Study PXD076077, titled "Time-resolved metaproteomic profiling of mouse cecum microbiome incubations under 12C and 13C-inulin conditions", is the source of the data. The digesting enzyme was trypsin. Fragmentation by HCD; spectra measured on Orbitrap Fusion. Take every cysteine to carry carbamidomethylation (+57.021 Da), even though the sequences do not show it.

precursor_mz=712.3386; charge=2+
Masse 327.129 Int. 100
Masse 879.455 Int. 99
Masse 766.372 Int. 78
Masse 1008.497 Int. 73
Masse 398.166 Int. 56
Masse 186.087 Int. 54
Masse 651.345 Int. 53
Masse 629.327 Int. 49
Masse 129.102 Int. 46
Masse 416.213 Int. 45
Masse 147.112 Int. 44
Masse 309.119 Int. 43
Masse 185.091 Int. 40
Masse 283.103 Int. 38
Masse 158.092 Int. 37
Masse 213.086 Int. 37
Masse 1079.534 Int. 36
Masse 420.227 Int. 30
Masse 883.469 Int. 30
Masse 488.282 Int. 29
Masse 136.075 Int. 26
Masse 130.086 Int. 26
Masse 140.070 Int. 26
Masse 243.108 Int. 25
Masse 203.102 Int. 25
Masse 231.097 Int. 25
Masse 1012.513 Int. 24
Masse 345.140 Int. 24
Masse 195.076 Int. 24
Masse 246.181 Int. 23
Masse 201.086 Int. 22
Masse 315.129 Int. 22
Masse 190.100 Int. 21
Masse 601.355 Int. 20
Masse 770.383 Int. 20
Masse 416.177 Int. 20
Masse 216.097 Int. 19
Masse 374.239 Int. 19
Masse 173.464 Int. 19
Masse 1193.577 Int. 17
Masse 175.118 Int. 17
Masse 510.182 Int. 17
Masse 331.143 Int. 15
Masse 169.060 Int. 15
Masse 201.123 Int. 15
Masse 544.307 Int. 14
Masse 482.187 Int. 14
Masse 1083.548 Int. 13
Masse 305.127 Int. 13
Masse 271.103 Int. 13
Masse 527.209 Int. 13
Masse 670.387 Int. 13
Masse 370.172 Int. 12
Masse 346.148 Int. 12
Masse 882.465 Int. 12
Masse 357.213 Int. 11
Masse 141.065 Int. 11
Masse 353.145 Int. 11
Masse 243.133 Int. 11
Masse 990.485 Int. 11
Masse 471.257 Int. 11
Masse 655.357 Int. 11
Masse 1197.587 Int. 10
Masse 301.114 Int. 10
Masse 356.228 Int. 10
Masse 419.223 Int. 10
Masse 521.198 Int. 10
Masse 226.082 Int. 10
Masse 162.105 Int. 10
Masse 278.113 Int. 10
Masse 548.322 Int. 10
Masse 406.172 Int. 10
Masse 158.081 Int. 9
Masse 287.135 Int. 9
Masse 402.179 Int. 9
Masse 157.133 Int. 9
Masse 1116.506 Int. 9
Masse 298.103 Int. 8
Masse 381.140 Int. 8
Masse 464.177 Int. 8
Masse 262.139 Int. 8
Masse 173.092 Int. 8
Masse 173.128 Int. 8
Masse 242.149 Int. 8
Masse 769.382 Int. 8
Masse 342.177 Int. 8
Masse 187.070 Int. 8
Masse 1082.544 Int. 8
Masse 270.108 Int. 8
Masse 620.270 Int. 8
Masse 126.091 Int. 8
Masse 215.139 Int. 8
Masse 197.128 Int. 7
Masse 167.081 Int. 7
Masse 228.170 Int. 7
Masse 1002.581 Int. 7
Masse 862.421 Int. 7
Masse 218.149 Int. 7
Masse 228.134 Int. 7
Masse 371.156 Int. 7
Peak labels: 129.102 y1-H2O, 130.086 y1-NH3, 136.075 imm Y, 147.112 y1, 158.092 NA-CO internal, 173.092 AE-CO internal, 186.087 NA internal, 201.086 AE internal, 203.102 a2, 213.086 b2-H2O, 215.139 EL-CO internal, 216.097 TN internal, 228.134 QV internal, 228.170 y2-H2O, 231.097 b2, 243.108 NQ internal, 243.133 EL internal, 246.181 y2, 278.113 YN internal, 287.135 TNA internal, 315.129 NAE internal, 327.129 b3-H2O, 342.177 NQV internal, 345.140 b3, 356.228 y3-H2O, 357.213 y3-NH3, 374.239 y3, 398.166 b4-H2O, 406.172 YNQ internal, 416.177 b4, 471.257 y4-NH3, 488.282 y4, 521.198 DYNQ internal, 527.209 b5-H2O, 651.345 y5, 766.372 y6, 862.421 y7-NH3, 879.455 y7, 990.485 y8-H2O, 1008.497 y8, 1079.534 y9, 1193.577 y10
Putative peptide: ETNAELDYNQVK, 99%
Calculated mass: 1422.6627 Da; Bond coverage: 10 of 11; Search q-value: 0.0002; Observed mass: 1422.663 Da